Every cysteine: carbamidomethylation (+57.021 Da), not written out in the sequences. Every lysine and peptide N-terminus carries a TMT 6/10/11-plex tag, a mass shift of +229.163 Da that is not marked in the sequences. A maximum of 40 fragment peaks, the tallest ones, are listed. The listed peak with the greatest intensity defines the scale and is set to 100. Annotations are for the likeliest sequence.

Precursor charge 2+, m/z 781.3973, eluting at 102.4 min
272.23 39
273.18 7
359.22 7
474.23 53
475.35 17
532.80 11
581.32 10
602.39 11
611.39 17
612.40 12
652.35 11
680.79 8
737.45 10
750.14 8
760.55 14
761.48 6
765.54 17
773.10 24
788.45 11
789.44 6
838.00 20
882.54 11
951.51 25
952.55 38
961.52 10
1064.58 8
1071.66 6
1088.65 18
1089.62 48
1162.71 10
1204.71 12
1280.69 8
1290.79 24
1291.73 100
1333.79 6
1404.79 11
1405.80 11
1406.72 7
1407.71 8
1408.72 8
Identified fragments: 272.23 = y2 | 611.39 = y5 | 1088.65 = y8 | 359.22 = b1 | 474.23 = b2 | 602.39 = b3 | 788.45 = b4 | 951.51 = b5 | 1290.79 = b8 | 1071.66 = y8-NH3 | 760.55 = a4 | 475.35 = b2 isotope | 789.44 = b4 isotope
Peptide: EDQWYPLEPR
P(correct): 0.99
Elemental formula: C69[13C]4H105N16[15N]O21
Monoisotopic mass: 1560.7775 Da
Precursor mass error: +1.6 ppm
Intensity explained: 36%
Cleavages seen: 6 of 9
Species: Homo sapiens
Order taken from the database: P6-E8, P9-R10

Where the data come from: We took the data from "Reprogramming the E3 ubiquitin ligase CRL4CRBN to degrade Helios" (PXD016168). The origin of the sample is Homo sapiens. Conditions of this sample: run type: fraction series; strain: Jurkat; material: cells; health: T-cell acute lymphoblastic leukemia cell line; time: 4 hours; tmt channels: vehicle (DMSO) x3, ALV1 1 µM, ALV2 1 µM; fraction: 12. The proteins had been digested by trypsin. MS/MS on Orbitrap Fusion Lumos, fragmentation by CID. Fragment masses are of low resolution, good to about 0.5 m/z.